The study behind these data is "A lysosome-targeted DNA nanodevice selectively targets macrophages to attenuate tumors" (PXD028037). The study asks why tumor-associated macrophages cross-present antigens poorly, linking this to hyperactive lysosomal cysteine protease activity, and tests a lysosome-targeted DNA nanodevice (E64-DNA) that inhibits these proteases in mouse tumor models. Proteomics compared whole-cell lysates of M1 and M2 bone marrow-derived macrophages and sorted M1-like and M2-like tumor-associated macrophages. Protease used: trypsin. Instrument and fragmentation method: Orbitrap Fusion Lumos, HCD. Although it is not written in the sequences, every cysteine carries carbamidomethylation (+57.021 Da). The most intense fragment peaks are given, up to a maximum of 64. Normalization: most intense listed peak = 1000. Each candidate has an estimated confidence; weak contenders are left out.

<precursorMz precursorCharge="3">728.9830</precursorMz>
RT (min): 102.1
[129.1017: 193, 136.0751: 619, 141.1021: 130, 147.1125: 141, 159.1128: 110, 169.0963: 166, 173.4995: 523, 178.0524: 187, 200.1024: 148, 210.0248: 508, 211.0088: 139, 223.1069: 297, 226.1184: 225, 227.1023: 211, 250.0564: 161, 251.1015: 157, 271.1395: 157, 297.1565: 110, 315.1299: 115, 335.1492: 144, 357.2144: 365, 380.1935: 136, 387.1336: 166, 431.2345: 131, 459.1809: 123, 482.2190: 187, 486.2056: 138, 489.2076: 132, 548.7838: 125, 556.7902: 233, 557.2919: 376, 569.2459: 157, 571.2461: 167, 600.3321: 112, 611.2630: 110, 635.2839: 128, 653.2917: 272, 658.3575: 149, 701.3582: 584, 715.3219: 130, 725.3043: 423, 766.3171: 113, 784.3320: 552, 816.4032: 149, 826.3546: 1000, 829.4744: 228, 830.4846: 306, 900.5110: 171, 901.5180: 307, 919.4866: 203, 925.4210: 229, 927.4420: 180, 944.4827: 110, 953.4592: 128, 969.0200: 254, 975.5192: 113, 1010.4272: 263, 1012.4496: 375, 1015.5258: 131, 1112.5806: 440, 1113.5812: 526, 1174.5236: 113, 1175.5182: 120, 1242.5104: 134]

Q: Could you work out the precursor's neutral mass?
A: That works out to 2183.927 Da: (m/z − 1.00728) × 3.

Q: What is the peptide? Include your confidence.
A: ELHASDMPEYSVTNEFCR [confident]

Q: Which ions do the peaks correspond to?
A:
mz,ion
335.15,y2
482.22,y3
611.26,y4
725.30,y5
826.35,y6
925.42,y7
1012.45,y8
1175.52,y9
380.19,b3
226.12,b4^2
653.29,b6
784.33,b7
1010.43,b9
635.28,b6-18
766.32,b7-18
1242.51,b11-18
136.08,imm(Y)

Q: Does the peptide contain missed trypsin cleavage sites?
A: None were missed.

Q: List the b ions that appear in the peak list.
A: b3, b4, b6, b7 and b9.